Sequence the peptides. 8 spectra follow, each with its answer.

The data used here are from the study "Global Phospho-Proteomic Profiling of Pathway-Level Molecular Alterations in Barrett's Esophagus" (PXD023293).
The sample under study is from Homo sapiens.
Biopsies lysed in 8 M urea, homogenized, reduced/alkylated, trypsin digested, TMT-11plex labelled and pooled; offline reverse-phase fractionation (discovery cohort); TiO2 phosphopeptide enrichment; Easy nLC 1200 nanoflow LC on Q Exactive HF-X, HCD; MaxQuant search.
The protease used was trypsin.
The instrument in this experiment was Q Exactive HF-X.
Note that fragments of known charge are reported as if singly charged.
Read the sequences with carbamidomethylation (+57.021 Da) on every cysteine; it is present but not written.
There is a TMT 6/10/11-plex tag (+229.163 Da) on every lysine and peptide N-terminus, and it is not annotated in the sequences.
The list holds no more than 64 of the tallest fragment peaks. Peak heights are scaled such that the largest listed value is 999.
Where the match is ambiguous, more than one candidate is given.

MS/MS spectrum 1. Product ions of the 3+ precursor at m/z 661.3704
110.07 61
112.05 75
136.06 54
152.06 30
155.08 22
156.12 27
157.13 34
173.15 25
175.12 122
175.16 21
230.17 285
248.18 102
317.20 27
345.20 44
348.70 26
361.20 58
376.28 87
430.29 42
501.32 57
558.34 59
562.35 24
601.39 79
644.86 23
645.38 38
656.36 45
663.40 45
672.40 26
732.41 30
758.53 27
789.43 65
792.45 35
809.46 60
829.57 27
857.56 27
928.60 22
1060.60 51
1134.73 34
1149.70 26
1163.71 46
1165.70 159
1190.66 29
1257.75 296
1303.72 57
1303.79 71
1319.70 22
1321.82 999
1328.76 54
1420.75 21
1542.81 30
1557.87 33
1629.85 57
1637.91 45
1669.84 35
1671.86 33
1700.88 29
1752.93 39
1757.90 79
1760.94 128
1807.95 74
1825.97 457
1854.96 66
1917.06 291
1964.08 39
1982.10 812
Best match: DSTHYKETWK
How sure: high
Elemental formula: C82[13C]12H143N18[15N]3O25
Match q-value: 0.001
From protein: Aldo-keto reductase family 1 member A1 (AKR1A1, P14550)
Protein positions: 136-145
Species: Homo sapiens
Cleavage: one end was not made by the enzyme
Matched peaks: y1 = 376.28, y2 = 562.35, y3 = 663.40, y4 = 792.45, y5 = 1149.70, y9 = 1637.91, b1 = 345.20, b6 = 1190.66, b7 = 1319.70, b8 = 1420.75, a1 = 317.20, precursor = 1982.10, H immonium = 110.07, whole tag = 230.17

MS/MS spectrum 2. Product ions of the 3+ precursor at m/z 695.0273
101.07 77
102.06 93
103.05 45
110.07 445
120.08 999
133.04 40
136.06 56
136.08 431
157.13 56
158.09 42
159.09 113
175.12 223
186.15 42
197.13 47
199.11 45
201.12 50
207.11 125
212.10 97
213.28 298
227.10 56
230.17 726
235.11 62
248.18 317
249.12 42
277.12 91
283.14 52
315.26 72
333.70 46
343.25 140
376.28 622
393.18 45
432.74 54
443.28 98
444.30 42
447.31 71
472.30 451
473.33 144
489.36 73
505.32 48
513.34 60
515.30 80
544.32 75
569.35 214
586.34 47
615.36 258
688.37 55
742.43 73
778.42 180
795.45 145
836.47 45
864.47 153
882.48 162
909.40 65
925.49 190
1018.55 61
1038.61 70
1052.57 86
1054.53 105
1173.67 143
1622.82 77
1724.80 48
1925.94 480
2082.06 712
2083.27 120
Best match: IEPPESFEFYAQQLR
How sure: very high
Elemental formula: C94[13C]4H144N21[15N]O28
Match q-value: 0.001
From protein: Leucine-rich PPR motif-containing protein, mitochondrial (LRPPRC, P42704)
Protein positions: 1373-1387
Species: Homo sapiens
Cleavage: one end was not made by the enzyme
Matched peaks: y1 = 175.12, y4 = 544.32, y5 = 615.36, y6 = 778.42, y7 = 925.49, y8 = 1054.53, b1 = 343.25, b2 = 472.30, b3 = 569.35, b5 = 795.45, b6 = 882.48, y1-NH3 = 158.09, b6-H2O = 864.47, a1 = 315.26, a2 = 444.30, Q immonium = 101.07, E immonium = 102.06, F immonium = 120.08, Y immonium = 136.08, whole tag = 230.17

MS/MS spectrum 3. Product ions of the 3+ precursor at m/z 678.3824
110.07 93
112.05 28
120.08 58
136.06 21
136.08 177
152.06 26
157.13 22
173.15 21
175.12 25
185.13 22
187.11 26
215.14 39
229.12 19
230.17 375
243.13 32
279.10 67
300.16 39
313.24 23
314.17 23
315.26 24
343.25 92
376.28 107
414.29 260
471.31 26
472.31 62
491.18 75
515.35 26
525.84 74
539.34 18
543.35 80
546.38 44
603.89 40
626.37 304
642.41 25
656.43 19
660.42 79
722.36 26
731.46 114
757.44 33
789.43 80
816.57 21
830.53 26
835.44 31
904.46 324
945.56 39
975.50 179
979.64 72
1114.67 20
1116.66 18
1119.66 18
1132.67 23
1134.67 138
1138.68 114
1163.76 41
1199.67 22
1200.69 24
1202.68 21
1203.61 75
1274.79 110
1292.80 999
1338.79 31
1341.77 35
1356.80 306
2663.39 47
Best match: LAPDYDALDVANKIG
How sure: very high
Elemental formula: C86[13C]8H151N19[15N]2O28
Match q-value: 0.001
From protein: Large ribosomal subunit protein uL23 (RPL23A, P62750)
Protein positions: 140-154
Species: Homo sapiens
Cleavage: one end was not made by the enzyme
Matched peaks: y3 = 546.38, y4 = 660.42, y5 = 731.46, y6 = 830.53, y7 = 945.56, b1 = 343.25, b2 = 414.29, b4 = 626.37, b5 = 789.43, b6 = 904.46, b7 = 975.50, b9 = 1203.61, y4-H2O = 642.41, a1 = 315.26, int DAL = 300.16, int PDYD = 491.18, int ANK = 543.35, int ANKI = 656.43, Y immonium = 136.08, whole tag = 230.17

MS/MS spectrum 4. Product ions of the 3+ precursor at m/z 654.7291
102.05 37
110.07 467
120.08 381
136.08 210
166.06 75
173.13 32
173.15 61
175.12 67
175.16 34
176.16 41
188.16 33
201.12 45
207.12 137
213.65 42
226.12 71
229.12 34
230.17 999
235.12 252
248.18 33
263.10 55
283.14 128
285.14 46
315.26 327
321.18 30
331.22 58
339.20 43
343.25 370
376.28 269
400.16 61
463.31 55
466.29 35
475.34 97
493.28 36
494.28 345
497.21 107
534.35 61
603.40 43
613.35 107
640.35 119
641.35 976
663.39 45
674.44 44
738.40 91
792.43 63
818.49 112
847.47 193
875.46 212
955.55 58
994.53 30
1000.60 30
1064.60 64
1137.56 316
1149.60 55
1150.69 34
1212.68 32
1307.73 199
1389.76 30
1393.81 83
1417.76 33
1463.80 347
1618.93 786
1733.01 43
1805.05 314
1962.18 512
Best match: IPQLMKEEASK as its M+1 isotope
How sure: very high
Elemental formula: C79[13C]12H156N17[15N]3O24S
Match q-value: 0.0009
From protein: E3 ubiquitin-protein ligase listerin (LTN1, O94822)
Protein positions: 286-296
Species: Homo sapiens
Matched peaks: y1 = 376.28, y2 = 463.31, y3 = 534.35, y4 = 663.39, y5 = 792.43, y8 = 1393.81, y10 = 1618.93, b1 = 343.25, a1 = 315.26, int PQL = 339.20, E immonium = 102.05, whole tag = 230.17

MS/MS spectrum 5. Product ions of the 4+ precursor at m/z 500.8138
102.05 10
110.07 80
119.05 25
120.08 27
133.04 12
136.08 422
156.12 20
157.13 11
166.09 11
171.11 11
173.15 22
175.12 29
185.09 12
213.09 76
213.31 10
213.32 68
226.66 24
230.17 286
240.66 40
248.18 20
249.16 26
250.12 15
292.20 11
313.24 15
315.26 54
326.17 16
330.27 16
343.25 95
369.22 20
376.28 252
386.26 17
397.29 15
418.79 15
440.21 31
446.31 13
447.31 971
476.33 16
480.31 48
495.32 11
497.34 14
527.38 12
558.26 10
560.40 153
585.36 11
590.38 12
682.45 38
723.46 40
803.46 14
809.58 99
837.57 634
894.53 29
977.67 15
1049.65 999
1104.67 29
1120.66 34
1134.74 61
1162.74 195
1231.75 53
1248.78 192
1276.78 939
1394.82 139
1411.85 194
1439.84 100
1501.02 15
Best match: IHKPDLNYIAK as its M+1 isotope
How sure: very high
Elemental formula: C85[13C]12H158N19[15N]3O22
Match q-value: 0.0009
From protein: Collagen alpha-5(VI) chain (COL6A5, A8TX70)
Protein positions: 2142-2152
Species: Homo sapiens
Matched peaks: y1 = 376.28, y2 = 447.31, y3 = 560.40, y4 = 723.46, b1 = 343.25, b2 = 480.31, b2^2 = 240.66, b3 = 837.57, b5 = 1049.65, b6 = 1162.74, b7 = 1276.78, b8 = 1439.84, a1 = 315.26, a3 = 809.58, a6 = 1134.74, a7 = 1248.78, a8 = 1411.85, int PD-CO = 185.09, int PD = 213.09, int PDL = 326.17, int PDLN = 440.21, int HK = 495.32, H immonium = 110.07, Y immonium = 136.08, whole tag = 230.17

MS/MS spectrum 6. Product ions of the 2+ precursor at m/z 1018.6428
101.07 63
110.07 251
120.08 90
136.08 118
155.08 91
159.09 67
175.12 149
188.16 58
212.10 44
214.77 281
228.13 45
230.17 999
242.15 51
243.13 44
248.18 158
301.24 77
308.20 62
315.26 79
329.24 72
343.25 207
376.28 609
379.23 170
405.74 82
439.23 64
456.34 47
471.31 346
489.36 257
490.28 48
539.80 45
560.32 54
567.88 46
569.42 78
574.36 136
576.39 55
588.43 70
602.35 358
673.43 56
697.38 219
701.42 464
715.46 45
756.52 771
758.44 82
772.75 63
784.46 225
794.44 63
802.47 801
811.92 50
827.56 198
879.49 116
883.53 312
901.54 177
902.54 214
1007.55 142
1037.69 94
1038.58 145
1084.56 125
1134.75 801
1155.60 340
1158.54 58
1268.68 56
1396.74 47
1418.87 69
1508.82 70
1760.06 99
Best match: LQMVTVPPIAPGILK as its M+1 isotope
How sure: very high
Elemental formula: C90[13C]8H169N19[15N]2O22S
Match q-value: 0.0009
From protein: Protein DOP1B (DOP1B, Q9Y3R5)
Protein positions: 850-864
Species: Homo sapiens
Matched peaks: y1 = 376.28, y2 = 489.36, y5 = 756.52, y6 = 827.56, y8 = 1037.69, y9 = 1134.75, y9^2 = 567.88, b1 = 343.25, b2 = 471.31, b3 = 602.35, b4 = 701.42, b5 = 802.47, b6 = 901.54, b5-H2O = 784.46, b6-H2O = 883.53, a1 = 315.26, a3 = 574.36, a4 = 673.43, int PG = 155.08, int PPI = 308.20, int PPIA = 379.23, Q immonium = 101.07, whole tag = 230.17, b6 M+1 = 902.54

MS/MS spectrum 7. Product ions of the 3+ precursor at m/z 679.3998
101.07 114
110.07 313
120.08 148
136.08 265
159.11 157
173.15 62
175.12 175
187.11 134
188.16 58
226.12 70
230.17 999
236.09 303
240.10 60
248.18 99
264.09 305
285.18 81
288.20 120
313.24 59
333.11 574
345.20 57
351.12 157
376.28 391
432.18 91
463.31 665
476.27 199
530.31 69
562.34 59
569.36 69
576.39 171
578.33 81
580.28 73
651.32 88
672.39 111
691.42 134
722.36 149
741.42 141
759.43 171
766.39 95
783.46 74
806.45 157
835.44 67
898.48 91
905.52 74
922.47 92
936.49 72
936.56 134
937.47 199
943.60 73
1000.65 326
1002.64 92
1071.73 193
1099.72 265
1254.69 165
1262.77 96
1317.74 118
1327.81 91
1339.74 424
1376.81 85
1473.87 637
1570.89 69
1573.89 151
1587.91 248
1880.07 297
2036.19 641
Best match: NSVIKVPMMN[+0.9840]SK
How sure: very high
Elemental formula: C81[13C]12H161N18[15N]3O24S2
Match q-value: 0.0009
From protein: Plasma protease C1 inhibitor (SERPING1, P05155)
Protein positions: 317-328
Species: Homo sapiens
Matched peaks: y1 = 376.28, y2 = 463.31, y3 = 578.33, y6 = 937.47, b3 = 530.31, b5 = 1000.65, b6 = 1099.72, b8 = 1327.81, b10 = 1573.89, a6 = 1071.73, precursor = 2036.19, whole tag = 230.17

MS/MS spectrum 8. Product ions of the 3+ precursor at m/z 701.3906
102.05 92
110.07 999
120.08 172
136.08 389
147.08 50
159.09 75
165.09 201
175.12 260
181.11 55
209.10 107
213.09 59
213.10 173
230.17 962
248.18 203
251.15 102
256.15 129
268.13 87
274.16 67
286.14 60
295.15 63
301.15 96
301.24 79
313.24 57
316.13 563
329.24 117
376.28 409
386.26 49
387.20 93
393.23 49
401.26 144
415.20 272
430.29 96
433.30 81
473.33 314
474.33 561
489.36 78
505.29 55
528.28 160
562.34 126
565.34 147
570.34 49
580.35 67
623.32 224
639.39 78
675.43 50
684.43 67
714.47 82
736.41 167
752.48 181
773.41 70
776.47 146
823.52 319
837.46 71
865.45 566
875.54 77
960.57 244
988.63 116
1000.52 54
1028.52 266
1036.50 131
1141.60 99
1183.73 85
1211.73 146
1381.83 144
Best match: YTELEYIHALTLLHR as its M+1 isotope
How sure: very high
Elemental formula: C95[13C]4H154N23[15N]O26
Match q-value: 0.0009
From protein: Exocyst complex component 4 (EXOC4, Q96A65)
Protein positions: 920-934
Species: Homo sapiens
Matched peaks: y1 = 175.12, y5 = 639.39, y6 = 752.48, y7 = 823.52, y8 = 960.57, b1 = 393.23, b3 = 623.32, b4 = 736.41, b5 = 865.45, b6 = 1028.52, b7 = 1141.60, y2-NH3 = 295.15, b11-H2O^2 = 773.41, a5 = 837.46, a6 = 1000.52, E immonium = 102.05, H immonium = 110.07, Y immonium = 136.08, whole tag = 230.17